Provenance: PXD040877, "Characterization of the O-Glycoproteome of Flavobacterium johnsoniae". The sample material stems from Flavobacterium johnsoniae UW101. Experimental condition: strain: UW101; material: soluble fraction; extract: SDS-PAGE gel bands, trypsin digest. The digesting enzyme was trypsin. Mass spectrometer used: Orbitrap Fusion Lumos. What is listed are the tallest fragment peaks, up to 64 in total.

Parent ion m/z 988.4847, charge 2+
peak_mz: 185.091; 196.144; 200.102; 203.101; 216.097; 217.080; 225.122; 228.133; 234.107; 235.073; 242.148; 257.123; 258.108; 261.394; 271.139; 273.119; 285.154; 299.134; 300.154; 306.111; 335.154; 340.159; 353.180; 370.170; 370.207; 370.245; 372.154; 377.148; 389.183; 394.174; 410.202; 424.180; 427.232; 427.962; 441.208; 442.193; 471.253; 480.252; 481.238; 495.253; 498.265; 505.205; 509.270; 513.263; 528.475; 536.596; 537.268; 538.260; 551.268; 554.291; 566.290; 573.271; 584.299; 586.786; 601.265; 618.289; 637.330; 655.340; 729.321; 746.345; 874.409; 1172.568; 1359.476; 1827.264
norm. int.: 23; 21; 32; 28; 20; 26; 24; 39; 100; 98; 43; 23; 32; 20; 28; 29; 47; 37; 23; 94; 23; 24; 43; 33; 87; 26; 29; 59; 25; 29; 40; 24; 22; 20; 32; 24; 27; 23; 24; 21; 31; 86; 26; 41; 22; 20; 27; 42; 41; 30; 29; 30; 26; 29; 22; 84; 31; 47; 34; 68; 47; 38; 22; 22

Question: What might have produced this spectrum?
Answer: M(+15.99)SAAQLQQIGGAVLDAATTN [0.99]

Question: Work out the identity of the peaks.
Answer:
y2: 234.107
b2: 235.073
b3: 306.111
internal-QLQ: 370.207
b5: 505.205
b6: 618.289
b7: 746.345
b4: 377.148
internal-GGAV: 285.154
b8: 874.409
internal-IGG: 228.133
b12: 1172.568
b7-NH3: 729.321
internal-DAA: 258.108
b5-CH4SO: 441.208
internal-QLQQ: 498.265
b6-CH4SO: 554.291
internal-AAQ: 271.139
y2-NH3: 217.080
internal-LDA: 300.154
y3: 335.154
b6-NH3: 601.265
y2-H2O: 216.097